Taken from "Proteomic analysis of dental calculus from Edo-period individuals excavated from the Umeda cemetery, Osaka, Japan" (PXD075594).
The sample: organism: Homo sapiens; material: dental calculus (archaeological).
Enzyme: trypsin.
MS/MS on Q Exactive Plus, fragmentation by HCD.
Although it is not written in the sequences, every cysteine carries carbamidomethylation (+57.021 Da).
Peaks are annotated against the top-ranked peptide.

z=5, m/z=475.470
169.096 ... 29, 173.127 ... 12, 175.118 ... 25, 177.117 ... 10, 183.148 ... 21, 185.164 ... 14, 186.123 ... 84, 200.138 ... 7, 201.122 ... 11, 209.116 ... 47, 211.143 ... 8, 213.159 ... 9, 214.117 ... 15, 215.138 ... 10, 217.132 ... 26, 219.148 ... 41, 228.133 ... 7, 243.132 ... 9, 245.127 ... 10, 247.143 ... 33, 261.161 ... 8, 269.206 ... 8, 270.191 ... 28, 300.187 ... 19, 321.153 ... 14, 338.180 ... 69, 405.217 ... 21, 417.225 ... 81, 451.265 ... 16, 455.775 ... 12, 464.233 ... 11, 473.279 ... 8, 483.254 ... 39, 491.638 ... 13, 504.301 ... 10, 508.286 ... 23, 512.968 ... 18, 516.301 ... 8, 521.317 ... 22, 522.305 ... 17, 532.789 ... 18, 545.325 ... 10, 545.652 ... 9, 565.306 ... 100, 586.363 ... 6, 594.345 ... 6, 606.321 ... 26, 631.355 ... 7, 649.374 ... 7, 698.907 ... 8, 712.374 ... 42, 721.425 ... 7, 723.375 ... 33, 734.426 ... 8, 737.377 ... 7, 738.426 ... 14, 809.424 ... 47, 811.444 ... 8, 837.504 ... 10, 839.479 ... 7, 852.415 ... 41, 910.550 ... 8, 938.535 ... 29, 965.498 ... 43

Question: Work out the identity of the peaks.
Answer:
175.12,y1
338.18,y2
451.27,y3
508.29,y4
565.31,y5
712.37,y6
809.42,y7
405.22,y7++
270.19,b2
417.23,b3
209.12,b3++
649.37,b11++
522.31,b14+++
321.15,y2-NH3
228.13,internal-GGI

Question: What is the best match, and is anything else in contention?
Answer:
#1 RLM[+15.9949]PLTVDRAKPAVPFGGIYR: 99%

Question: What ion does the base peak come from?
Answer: Ion: y5. m/z: 565.306. Corresponds to the last 5 residues (GGIYR), charge 1+.

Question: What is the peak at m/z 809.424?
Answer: The signal at m/z 809.424 is annotated y7: the last 7 residues (PFGGIYR), charge 1+.